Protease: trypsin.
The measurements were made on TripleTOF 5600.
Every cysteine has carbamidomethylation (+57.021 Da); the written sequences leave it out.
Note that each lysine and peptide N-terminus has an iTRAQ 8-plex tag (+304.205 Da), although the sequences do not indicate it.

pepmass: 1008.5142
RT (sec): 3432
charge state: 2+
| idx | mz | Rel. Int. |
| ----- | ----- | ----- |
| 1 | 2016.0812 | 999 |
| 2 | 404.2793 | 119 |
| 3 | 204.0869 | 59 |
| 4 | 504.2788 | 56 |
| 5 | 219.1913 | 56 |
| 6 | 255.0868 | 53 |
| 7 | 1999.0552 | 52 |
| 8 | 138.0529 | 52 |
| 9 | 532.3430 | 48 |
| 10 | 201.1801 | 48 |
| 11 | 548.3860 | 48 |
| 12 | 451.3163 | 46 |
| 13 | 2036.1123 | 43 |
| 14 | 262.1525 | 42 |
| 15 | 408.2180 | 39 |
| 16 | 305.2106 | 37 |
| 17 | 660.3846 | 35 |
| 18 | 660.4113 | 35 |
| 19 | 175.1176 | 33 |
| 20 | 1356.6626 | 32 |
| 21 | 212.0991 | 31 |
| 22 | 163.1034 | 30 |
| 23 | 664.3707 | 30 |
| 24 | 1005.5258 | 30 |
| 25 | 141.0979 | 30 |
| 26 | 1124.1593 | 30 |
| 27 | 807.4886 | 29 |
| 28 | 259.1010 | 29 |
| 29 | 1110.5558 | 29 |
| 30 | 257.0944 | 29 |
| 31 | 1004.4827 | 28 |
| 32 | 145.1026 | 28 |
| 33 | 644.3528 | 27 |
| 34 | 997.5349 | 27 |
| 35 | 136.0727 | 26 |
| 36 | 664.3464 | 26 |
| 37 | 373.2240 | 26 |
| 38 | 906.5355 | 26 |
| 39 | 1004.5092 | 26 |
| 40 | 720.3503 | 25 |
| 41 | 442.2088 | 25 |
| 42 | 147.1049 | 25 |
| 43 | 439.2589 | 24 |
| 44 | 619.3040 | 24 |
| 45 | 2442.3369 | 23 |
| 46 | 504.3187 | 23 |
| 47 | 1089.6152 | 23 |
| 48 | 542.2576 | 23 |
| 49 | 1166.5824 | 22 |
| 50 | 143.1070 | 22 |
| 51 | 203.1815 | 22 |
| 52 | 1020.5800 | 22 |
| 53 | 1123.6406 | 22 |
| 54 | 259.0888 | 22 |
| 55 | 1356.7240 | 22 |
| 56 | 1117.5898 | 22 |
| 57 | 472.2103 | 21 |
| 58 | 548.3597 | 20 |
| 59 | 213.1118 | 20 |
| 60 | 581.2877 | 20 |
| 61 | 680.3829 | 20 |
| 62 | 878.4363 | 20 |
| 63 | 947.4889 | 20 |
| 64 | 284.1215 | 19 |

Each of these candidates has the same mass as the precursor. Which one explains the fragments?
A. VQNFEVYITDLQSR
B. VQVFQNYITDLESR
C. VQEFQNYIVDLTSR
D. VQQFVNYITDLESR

VQQFVNYITDLESR, listed as D. The matched b and y ions number 4 for A, 10 for B, 4 for C and 12 for D.

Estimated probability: 0.99
Identified fragments:
| m/z | ion |
|---|---|
| 175.1176 | y1 |
| 262.1525 | y2 |
| 305.2106 | whole tag |
| 404.2793 | b1 |
| 408.2180 | y7-H2O++ |
| 504.2788 | y4 |
| 532.3430 | b2 |
| 619.3040 | y5 |
| 660.4113 | b3 |
| 720.3503 | y6 |
| 906.5355 | b5 |
| 1020.5800 | b6 |
| 1110.5558 | y9 |
| 1356.6626 | y11 |
| 2016.0812 | precursor |